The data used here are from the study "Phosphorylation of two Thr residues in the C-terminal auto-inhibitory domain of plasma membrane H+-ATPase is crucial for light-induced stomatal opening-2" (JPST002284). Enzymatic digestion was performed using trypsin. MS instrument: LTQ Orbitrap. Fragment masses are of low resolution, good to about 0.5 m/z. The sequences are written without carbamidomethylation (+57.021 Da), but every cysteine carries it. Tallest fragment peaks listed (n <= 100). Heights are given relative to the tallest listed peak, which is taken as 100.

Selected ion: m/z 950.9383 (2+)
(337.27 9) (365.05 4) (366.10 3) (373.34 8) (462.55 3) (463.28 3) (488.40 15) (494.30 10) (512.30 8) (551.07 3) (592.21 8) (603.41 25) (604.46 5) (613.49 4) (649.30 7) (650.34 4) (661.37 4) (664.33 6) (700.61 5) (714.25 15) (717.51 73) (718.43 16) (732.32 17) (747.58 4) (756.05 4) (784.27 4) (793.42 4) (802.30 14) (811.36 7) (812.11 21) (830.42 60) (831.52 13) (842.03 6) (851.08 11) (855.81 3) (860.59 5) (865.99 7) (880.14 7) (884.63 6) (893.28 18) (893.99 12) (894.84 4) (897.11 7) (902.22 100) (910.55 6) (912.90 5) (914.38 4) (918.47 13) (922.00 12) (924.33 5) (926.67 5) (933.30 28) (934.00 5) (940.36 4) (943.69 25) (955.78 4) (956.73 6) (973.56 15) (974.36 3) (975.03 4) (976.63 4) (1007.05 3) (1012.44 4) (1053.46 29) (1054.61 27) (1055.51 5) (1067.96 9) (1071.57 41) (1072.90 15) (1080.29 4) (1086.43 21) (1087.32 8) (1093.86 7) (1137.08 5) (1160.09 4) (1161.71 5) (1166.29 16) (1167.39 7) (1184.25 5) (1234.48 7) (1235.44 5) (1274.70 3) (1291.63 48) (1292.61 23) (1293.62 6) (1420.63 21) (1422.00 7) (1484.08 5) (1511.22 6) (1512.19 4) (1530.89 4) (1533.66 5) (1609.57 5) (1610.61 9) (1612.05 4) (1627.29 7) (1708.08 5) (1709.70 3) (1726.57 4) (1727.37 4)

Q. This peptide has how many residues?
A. Residues: 16.

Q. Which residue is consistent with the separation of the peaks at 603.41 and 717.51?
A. The gap amounts to 114.10; the matching residue is asparagine (N) at residue mass 114.04.

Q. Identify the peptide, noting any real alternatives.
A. EAS[Phospho]LEGYQLLNDDVVR (99%)

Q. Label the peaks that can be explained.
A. {"precursor-H3PO4++": 902.22, "y6": 717.51, "b7 or y7": 830.42, "y11": 1291.63, "y9 or b9": 1071.57, "b9-H2O": 1053.46, "y5": 603.41, "y8": 943.69, "y11 13C": 1292.61, "y12": 1420.63, "b7-H3PO4": 732.32, "y6 13C": 718.43, "y4": 488.40, "b9-H3PO4": 973.56, "a7 or y14-H3PO4++": 802.30, "y14++": 851.08, "b5-H3PO4": 512.30, "y3": 373.34, "b5-H2O": 592.21, "b6-H2O": 649.30, "y5 13C": 604.46, "y8-NH3": 926.67, "b8-H3PO4": 860.59, "b8-H2O": 940.36, "b6-H2O 13C": 650.34, "b9-H3PO4 13C": 974.36, "b4-H2O": 463.28, "y11-NH3": 1274.70}